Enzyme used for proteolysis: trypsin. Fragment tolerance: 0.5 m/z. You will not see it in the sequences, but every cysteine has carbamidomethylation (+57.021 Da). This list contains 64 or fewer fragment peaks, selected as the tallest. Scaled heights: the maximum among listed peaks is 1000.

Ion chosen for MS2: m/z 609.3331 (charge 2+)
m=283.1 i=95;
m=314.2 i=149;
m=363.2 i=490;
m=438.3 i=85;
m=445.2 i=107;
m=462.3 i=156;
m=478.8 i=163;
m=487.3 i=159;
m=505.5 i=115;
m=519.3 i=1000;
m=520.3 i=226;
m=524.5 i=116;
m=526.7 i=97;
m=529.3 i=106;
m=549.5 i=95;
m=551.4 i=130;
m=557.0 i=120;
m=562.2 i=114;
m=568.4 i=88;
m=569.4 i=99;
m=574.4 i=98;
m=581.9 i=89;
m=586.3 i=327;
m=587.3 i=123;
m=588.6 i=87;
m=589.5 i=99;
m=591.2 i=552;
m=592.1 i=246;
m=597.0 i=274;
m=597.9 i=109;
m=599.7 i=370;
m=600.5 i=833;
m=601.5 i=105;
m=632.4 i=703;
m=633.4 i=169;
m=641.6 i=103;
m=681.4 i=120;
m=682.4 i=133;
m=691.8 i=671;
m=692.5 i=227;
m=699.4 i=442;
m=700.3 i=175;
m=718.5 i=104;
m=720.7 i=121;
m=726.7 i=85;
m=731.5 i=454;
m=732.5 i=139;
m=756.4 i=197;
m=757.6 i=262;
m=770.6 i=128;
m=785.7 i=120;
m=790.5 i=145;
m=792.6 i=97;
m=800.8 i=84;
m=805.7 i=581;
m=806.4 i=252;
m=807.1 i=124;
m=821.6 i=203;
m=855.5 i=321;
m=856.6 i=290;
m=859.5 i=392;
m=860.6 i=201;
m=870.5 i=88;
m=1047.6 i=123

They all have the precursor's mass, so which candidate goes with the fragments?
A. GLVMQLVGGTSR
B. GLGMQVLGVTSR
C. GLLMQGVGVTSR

B

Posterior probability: 99%
Peak assignments: y5 at 519.3; precursor-H2O^2 at 600.5; y6 at 632.4; y3 at 363.2; y7 at 731.5; b7 at 699.4; y8 at 859.5; b6 at 586.3; b9 at 855.5; y5 M+1 at 520.3; y8 M+1 at 860.6; b8 at 756.4; b7 M+1 at 700.3; y6 M+1 at 633.4; b5 at 487.3; y4 at 462.3; y7 M+1 at 732.5; b7-NH3 at 682.4; y10 at 1047.6; b6 M+1 at 587.3; b7-H2O at 681.4; y10^2 at 524.5; y4-NH3 at 445.2; b6-H2O at 568.4